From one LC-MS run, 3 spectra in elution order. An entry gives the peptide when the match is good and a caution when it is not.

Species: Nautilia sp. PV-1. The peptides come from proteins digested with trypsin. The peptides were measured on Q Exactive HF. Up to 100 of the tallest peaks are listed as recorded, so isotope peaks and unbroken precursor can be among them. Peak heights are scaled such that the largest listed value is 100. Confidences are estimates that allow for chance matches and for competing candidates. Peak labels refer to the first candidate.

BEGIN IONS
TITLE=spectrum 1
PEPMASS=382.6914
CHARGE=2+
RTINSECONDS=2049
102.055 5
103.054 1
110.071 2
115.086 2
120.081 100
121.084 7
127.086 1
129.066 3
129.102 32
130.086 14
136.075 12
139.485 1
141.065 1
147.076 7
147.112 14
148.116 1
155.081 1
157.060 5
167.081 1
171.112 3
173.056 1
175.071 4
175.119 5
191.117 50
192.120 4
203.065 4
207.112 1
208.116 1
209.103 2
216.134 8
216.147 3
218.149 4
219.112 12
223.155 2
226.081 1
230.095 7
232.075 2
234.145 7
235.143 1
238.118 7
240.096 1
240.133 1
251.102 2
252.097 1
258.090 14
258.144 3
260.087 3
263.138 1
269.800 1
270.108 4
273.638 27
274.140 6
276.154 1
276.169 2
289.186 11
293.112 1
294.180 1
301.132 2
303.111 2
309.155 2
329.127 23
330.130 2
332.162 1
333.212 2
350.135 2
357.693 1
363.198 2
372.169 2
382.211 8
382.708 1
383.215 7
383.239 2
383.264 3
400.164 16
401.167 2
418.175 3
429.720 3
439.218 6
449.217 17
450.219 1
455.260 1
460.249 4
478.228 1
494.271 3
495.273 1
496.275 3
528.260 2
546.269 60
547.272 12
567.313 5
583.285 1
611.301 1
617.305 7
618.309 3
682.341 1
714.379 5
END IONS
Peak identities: 147.112 is y1 | 218.149 is y2 | 289.186 is y3 | 449.217 is y4 | 546.269 is y5 | 273.638 is y5++ | 617.305 is y6 | 309.155 is y6++ | 219.112 is b2 | 129.102 is y1-H2O | 130.086 is y1-NH3 | 191.117 is a2 | 230.095 is internal PC(+57.02)-CO | 232.075 is internal C(+57.02)A | 258.090 is internal PC(+57.02) | 303.111 is internal C(+57.02)AA | 329.127 is internal APC(+57.02) | 400.164 is internal APC(+57.02)A | 120.081 is Imm-F | 121.084 is Imm-F iso1 | 148.116 is y1 iso1 | 192.120 is a2 iso1 | 274.140 is y5++ iso1 | 330.130 is internal APC(+57.02) iso1 | 401.167 is internal APC(+57.02)A iso1 | 450.219 is y4 iso1 | 547.272 is y5 iso1 | 618.309 is y6 iso1
Rank 1: FAPC(+57.02)AAK (confidence 95%)
Theoretical neutral mass: 763.3687 Da
Protein match: Aspartate-semialdehyde dehydrogenase (asd, B9L8X2)
Residues: 81-87
Observed mass: 763.368 Da

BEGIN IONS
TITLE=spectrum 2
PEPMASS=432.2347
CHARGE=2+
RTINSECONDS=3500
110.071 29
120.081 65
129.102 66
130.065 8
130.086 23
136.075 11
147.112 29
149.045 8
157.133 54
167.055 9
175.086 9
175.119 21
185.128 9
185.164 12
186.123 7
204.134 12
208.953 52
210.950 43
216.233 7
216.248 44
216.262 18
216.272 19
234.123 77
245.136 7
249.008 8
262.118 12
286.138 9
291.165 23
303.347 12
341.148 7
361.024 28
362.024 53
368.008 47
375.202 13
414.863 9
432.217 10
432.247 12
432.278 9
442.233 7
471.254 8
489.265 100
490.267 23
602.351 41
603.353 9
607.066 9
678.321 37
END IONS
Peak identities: 147.112 is y1 | 204.134 is y2 | 291.165 is y3 | 489.265 is y5 | 245.136 is y5++ | 602.351 is y6 | 262.118 is b2 | 375.202 is b3 | 129.102 is y1-H2O | 130.086 is y1-NH3 | 186.123 is y2-H2O | 471.254 is y5-H2O | 234.123 is a2 | 286.138 is internal PTS | 120.081 is Imm-F | 490.267 is y5 iso1 | 603.353 is y6 iso1
Rank 1: NFLPTSGK (confidence 75%) or other (confidence 25%)
Observed mass: 862.455 Da

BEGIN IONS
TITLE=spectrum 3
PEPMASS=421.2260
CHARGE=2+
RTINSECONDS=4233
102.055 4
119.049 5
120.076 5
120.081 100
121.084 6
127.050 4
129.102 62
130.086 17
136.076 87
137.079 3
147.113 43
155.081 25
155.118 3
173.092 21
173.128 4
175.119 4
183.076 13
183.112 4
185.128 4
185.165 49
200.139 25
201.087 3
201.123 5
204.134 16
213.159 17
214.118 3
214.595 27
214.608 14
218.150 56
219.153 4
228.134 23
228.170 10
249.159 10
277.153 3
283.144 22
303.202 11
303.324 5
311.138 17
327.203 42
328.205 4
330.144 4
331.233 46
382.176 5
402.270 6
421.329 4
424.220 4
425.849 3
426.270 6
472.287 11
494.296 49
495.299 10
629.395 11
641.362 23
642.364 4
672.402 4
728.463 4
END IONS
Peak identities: 147.113 is y1 | 218.150 is y2 | 331.233 is y3 | 494.296 is y4 | 641.362 is y5 | 201.087 is b2 | 129.102 is y1-H2O | 130.086 is y1-NH3 | 200.139 is y2-H2O | 201.123 is y2-NH3 | 183.076 is b2-H2O | 330.144 is b3-H2O | 102.055 is a1 | 173.092 is a2 | 185.128 is internal LA | 249.159 is internal YL-CO | 277.153 is internal YL | 283.144 is internal FY-CO | 311.138 is internal FY | 382.176 is internal AFY | 424.220 is internal FYL | 120.081 is Imm-F | 136.076 is Imm-Y | 121.084 is Imm-F iso1 | 137.079 is Imm-Y iso1 | 219.153 is y2 iso1 | 495.299 is y4 iso1 | 642.364 is y5 iso1
Rank 1: EAFYLAK (confidence 90%)
Theoretical neutral mass: 840.4382 Da
Protein match: Acetolactate synthase (ilvB, B9L9A4)
Residues: 143-149
Observed mass: 840.437 Da